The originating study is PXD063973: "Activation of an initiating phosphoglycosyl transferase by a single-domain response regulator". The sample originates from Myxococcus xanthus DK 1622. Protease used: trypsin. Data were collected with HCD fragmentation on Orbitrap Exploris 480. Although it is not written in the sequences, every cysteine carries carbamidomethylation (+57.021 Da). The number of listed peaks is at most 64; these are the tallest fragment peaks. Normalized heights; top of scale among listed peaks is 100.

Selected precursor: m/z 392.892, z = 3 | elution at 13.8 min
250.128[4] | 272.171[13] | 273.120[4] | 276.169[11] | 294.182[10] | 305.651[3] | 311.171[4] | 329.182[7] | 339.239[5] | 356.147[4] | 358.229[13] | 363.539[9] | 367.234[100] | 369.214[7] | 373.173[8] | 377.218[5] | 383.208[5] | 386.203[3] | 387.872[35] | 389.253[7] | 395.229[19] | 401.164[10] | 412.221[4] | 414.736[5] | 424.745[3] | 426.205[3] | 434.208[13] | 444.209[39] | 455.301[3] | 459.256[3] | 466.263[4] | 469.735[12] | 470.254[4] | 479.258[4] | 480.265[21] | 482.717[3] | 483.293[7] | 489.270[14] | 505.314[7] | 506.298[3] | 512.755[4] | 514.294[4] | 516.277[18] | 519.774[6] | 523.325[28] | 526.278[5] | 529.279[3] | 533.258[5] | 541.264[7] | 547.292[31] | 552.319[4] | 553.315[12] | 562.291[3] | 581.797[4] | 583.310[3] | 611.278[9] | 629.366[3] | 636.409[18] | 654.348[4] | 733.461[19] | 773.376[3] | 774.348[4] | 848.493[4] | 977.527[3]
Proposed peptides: {"AKEDPLKTFK": 0.99}
Elemental formula: C54H89N13O16
Monoisotopic mass: 1175.6550 Da
Bonds covered: 8 of 9
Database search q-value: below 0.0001
Neutral mass: 1175.654 Da
Peak labels: 294.182 y2; 395.229 y3; 523.325 y4; 636.409 y5; 733.461 y6; 367.234 y6²⁺; 848.493 y7; 424.745 y7²⁺; 977.527 y8; 489.270 y8²⁺; 553.315 y9²⁺; 369.214 y9³⁺; 329.182 b3; 444.209 b4; 541.264 b5; 654.348 b6; 276.169 y2-H2O; 377.218 y3-H2O; 505.314 y4-H2O; 506.298 y4-NH3; 358.229 y6-H2O²⁺; 480.265 y8-H2O²⁺; 311.171 b3-H2O; 383.208 b7-NH3²⁺; 339.239 PLK internal; 373.173 KED internal